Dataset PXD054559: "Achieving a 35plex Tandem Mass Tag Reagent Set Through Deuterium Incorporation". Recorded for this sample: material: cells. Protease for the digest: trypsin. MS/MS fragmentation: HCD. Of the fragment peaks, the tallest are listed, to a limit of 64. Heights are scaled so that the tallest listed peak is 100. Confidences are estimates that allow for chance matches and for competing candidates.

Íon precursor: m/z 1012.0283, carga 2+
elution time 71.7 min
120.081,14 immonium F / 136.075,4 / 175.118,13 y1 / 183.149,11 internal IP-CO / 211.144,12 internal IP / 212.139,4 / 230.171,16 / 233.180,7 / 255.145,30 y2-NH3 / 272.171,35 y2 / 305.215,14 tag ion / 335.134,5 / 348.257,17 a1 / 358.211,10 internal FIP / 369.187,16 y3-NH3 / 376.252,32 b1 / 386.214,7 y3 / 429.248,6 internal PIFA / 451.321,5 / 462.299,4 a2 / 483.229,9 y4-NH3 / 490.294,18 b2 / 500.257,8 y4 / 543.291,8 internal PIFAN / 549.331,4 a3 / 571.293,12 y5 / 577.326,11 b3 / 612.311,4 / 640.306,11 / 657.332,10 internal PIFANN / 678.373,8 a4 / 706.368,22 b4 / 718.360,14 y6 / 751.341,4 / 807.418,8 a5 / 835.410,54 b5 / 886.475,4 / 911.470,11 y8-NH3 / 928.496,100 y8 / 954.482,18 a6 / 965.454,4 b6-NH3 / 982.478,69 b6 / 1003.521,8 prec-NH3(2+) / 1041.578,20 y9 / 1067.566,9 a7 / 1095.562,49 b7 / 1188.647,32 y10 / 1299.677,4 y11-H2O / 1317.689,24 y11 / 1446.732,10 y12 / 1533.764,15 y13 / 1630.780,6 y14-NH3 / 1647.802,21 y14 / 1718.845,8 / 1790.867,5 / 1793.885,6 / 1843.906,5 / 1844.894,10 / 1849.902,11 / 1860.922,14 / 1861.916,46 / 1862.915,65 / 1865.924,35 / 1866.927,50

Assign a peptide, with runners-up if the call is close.
(tmtpro)-ANSEEFIPIFANNPR
Chance of being right: 0.99

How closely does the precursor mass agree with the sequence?
The m/z should be 1012.0320 in theory, so the error is -3.7 ppm.

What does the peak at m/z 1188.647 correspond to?
You are looking at y10 at m/z 1188.647, which corresponds to the last 10 residues (FIPIFANNPR), charge 1+.